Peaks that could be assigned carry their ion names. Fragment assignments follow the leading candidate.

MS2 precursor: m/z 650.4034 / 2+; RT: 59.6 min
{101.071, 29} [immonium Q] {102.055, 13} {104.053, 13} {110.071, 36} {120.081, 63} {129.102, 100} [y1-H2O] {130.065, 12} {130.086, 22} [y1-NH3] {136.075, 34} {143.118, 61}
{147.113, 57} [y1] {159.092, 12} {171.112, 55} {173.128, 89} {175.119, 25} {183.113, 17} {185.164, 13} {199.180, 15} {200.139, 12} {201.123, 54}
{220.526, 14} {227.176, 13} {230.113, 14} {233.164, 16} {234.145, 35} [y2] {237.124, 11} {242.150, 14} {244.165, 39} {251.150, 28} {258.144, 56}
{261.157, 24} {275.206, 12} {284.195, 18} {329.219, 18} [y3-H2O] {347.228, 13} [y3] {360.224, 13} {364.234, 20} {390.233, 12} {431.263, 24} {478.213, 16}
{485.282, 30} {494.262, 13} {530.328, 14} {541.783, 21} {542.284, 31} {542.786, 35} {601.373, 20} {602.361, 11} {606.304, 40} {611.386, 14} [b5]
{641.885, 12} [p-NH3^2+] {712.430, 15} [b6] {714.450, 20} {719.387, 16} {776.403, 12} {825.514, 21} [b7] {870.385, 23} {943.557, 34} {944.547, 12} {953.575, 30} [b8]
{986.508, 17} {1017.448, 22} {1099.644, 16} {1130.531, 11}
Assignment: RLLLDTLQLSK
Assignment confidence: 90%
Competing matches: none close
PTMs: none
Calculated mass: 1298.7922 Da
Precursor mass error: +0.0 ppm
Explained intensity: 22%
Bond coverage: 6 of 10
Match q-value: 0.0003
Organism: Homo sapiens
Order not shown by the fragments: R1-D5

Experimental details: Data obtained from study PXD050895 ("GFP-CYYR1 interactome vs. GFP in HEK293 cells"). Derived from Homo sapiens. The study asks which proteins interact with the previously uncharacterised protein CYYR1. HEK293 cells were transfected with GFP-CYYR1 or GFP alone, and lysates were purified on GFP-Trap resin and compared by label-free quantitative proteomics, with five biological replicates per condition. Sample details: strain: HEK293; material: cell lysate; extract: GFP-Trap affinity pull-down. Digestion of the proteins employed trypsin. Which instrument and fragmentation? Q Exactive HF-X and HCD.